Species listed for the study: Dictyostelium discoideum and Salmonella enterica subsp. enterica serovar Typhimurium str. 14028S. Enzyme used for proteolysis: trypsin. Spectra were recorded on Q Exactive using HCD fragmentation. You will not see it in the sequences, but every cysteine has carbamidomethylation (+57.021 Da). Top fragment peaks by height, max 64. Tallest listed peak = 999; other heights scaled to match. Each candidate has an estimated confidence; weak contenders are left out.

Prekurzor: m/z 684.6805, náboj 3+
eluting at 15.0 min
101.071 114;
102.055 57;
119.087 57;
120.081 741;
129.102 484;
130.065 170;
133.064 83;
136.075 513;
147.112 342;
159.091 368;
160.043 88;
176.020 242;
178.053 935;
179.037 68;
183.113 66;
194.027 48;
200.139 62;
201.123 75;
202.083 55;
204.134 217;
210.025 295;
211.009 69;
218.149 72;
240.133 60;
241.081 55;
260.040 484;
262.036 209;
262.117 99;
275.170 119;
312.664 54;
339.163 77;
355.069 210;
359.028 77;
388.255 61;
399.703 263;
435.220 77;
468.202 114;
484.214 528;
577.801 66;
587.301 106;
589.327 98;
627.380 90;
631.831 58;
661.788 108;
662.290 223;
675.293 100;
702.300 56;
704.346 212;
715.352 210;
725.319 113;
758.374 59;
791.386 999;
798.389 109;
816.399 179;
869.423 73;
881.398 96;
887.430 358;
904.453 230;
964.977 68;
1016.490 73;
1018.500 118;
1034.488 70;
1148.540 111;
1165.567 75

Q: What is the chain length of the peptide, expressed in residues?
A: It has 19 residues.

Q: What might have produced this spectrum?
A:
1. KEDTLQTAFNISDNSLAGK (99%)

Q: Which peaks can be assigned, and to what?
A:
ion	m/z
immonium Q	101.071
immonium E	102.055
immonium F	120.081
y1-H2O+	129.102
y1+	147.112
y2+	204.134
b2-H2O+	240.133
y3+	275.170
y4+	388.255
b7-H2O++	399.703
b8-H2O++	435.220
b5+	587.301
y6+	589.327
y7+	704.346
b6+	715.352
y8+	791.386
b7-H2O+	798.389
b7+	816.399
b8-H2O+	869.423
b8+	887.430
y9+	904.453
b9-H2O+	1016.490
y10+	1018.500
b9+	1034.488
b10+	1148.540
y11+	1165.567

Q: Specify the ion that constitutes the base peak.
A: At m/z 791.386 the ion is y8+, which denotes the last 8 residues (SDNSLAGK), charge 1+.

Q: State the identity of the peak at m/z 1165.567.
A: Ion y11+ is the peak at m/z 1165.567: the last 11 residues (FNISDNSLAGK), charge 1+.

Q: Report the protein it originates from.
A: Multifunctional protein pyr1-3 (pyr1-3, P20054, Dictyostelium discoideum), residues 1905 to 1923.

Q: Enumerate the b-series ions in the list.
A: b5, b6, b7, b8, b9 and b10.